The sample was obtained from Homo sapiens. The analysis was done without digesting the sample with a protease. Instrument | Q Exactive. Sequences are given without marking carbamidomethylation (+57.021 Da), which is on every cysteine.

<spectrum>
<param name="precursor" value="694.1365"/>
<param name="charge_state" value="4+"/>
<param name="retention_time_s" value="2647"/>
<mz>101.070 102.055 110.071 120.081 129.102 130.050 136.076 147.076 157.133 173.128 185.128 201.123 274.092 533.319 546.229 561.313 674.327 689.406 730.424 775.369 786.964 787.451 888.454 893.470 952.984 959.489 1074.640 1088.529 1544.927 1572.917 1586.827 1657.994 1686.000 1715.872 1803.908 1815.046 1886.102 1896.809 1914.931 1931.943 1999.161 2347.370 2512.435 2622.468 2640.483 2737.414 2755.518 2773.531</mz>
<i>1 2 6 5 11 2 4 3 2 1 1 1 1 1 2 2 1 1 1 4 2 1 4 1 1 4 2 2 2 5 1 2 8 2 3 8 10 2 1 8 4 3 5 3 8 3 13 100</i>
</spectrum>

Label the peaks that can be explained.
{"546.229": "y4", "674.327": "y5", "775.369": "y6", "888.454": "y7", "959.489": "y8", "1088.529": "y9", "561.313": "b5", "689.406": "b6", "1074.640": "b10", "730.424": "b13^2+", "1572.917": "b14", "786.964": "b14^2+", "1686.000": "b15", "1815.046": "b16", "1999.161": "b18", "2512.435": "b22", "2640.483": "b23", "2347.370": "b21-18", "2622.468": "b23-18", "533.319": "a5", "1544.927": "a14", "2773.531": "prec", "101.070": "Q immonium", "102.055": "E immonium", "110.071": "H immonium", "120.081": "F immonium", "136.076": "Y immonium"}

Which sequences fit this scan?
RAYGLKSGLKKQELLEALTKHFQD
Certainty: 99%
Other possibilities: none